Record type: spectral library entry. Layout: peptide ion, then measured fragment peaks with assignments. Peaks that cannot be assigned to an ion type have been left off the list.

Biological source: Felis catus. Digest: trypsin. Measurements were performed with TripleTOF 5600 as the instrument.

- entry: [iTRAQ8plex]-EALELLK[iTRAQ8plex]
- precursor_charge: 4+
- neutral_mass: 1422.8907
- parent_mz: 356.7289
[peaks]
305.21;0.32 "intact tag"
406.25;0.08 "a1+"
434.25;1.00 "b1+"
451.31;0.72 "y1+"
477.29;0.14 "a2+"
505.29;0.61 "b2+"
564.40;0.18 "y2+"
590.37;0.06 "a3+"
618.37;0.20 "b3+"
Reliability: strong

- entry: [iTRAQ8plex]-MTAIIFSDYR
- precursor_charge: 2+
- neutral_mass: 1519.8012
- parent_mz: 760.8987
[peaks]
136.08;0.15 "imm(Y)"
175.12;0.30 "y1+"
338.18;1.00 "y2+"
436.25;0.17 "b1+"
608.34;0.09 "b3+"
721.43;0.17 "b4+"
800.39;0.09 "y6+"
1085.57;0.28 "y9+"
1183.63;0.13 "b8+"
Reliability: very strong